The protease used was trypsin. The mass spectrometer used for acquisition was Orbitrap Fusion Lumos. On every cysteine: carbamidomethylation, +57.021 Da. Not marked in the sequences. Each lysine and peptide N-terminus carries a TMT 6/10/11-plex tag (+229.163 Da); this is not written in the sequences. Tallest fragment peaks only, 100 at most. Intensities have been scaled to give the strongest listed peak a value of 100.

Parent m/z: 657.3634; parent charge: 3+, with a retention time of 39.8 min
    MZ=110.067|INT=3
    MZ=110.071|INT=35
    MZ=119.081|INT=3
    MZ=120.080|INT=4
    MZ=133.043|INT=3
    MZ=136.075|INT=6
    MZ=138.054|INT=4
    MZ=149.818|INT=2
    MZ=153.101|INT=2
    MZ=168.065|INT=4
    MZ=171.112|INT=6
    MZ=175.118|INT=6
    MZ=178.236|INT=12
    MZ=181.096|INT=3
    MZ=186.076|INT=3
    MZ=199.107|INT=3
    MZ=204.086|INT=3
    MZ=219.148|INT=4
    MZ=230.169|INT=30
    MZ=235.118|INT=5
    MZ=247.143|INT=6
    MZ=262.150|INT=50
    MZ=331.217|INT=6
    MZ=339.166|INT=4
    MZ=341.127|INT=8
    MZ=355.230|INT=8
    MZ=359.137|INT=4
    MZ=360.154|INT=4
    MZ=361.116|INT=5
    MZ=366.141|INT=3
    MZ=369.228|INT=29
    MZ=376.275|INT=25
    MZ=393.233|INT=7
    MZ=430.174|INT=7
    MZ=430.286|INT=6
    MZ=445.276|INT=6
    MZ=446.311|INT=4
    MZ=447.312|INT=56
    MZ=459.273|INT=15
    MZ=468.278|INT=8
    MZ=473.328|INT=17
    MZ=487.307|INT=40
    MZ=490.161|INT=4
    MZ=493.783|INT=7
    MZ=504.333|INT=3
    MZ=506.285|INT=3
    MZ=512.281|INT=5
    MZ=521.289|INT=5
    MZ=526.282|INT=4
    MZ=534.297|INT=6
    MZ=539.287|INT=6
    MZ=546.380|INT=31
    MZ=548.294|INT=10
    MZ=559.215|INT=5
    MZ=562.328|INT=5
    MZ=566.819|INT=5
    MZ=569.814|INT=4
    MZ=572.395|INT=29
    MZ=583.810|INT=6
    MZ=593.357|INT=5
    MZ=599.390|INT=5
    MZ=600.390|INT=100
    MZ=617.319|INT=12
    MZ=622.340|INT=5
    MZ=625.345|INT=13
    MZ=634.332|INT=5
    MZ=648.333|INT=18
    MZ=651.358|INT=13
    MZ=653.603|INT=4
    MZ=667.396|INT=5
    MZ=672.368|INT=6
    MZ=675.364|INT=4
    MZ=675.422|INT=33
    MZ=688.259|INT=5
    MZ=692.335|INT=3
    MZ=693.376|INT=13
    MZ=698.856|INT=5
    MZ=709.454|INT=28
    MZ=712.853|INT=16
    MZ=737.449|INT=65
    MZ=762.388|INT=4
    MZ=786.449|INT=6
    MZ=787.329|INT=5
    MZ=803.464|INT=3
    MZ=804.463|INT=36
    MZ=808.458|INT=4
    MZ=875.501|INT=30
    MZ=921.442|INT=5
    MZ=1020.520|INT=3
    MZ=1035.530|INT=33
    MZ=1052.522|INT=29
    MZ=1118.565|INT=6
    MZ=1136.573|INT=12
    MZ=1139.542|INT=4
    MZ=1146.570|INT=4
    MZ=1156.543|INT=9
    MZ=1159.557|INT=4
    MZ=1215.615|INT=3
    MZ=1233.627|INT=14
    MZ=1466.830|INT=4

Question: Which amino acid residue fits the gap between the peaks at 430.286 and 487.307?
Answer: A difference of 57.021 is observed; it matches glycine (G), residue mass 57.021.

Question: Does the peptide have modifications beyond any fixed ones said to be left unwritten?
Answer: No reportable modification.

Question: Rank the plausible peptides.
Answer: TVGIHPTCAEEVAK
How sure: firm, 99%
Other possibilities: none

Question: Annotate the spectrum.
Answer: 376.275: y1; 447.312: y2; 546.380: y3; 675.422: y4; 804.463: y5; 875.501: y6; 1035.530: y7; 1136.573: y8; 1233.627: y9; 617.319: y9^2; 331.217: b1; 430.286: b2; 487.307: b3; 600.390: b4; 737.449: b5; 369.228: b5^2; 468.278: b7^2; 548.294: b8^2; 583.810: b9^2; 648.333: b10^2; 712.853: b11^2; 762.388: b12^2; 786.449: y5-H2O; 1118.565: y8-H2O; 1215.615: y9-H2O; 459.273: b7-H2O^2; 539.287: b8-H2O^2; 572.395: a4; 709.454: a5; 651.358: precursor-H2O^3; 171.112: int. GI; 181.096: int. PT-H2O; 199.107: int. PT; 235.118: int. HP; 341.127: int. PTC-H2O; 359.137: int. PTC; 361.116: int. CAE; 430.174: int. PTCA; 490.161: int. CAEE; 559.215: int. PTCAE; 688.259: int. PTCAEE; 110.071: Imm-H; 133.043: Imm-C(cam); 230.169: cleaved tag

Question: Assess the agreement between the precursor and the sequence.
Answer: The calculated m/z is 657.3642, so the error is -1.3 ppm.